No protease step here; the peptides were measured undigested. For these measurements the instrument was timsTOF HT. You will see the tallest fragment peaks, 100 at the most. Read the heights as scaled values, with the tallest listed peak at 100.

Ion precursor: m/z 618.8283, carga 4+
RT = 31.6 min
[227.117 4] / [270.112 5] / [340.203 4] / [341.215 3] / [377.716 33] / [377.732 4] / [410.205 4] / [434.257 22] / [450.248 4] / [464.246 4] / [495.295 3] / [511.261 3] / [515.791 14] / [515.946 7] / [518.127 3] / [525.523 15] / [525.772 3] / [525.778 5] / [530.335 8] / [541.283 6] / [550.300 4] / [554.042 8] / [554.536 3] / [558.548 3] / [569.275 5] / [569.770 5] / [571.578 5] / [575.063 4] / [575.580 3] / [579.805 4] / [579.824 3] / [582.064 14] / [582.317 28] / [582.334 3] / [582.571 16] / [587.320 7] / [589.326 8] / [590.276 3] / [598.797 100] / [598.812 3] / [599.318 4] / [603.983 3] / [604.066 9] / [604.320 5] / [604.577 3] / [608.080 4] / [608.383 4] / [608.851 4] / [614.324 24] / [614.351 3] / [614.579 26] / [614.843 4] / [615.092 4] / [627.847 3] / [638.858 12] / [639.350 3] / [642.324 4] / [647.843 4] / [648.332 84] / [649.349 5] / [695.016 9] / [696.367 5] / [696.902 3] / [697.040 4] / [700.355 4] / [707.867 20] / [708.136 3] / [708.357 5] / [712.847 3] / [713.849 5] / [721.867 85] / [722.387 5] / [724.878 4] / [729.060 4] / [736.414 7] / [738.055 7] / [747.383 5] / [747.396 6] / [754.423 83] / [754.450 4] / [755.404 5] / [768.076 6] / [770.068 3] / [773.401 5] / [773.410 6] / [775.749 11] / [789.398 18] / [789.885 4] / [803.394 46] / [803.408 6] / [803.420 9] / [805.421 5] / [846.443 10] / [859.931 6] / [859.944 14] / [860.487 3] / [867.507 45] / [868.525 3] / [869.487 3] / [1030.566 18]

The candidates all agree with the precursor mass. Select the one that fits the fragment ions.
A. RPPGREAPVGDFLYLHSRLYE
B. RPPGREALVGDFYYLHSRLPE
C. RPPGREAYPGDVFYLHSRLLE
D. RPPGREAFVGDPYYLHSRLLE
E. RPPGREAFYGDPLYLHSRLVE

Candidate C: RPPGREAYPGDVFYLHSRLLE.

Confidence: confident, 99%
Assigned peaks:
mz,ion
270.112,int(PGD)
377.716,y6^2+
434.257,y7^2+
464.246,b8^2+
511.261,int(PGREA)
515.791,y8^2+
515.946,y13^3+
530.335,y4
541.283,b10^2+
579.805,y20^4+
589.326,y9^2+
590.276,b11-NH3^2+
598.797,b11^2+
614.324,parent-H2O^4+
614.579,parent-NH3^4+
638.858,y10^2+
648.332,b12^2+
696.367,y11^2+
700.355,b18^3+
721.867,b13^2+
724.878,y12^2+
736.414,y6-H2O
738.055,b19^3+
747.383,b7-NH3
754.423,y6
773.410,y13^2+
775.749,b20^3+
803.394,b14^2+
859.931,b15^2+
867.507,y7
1030.566,y8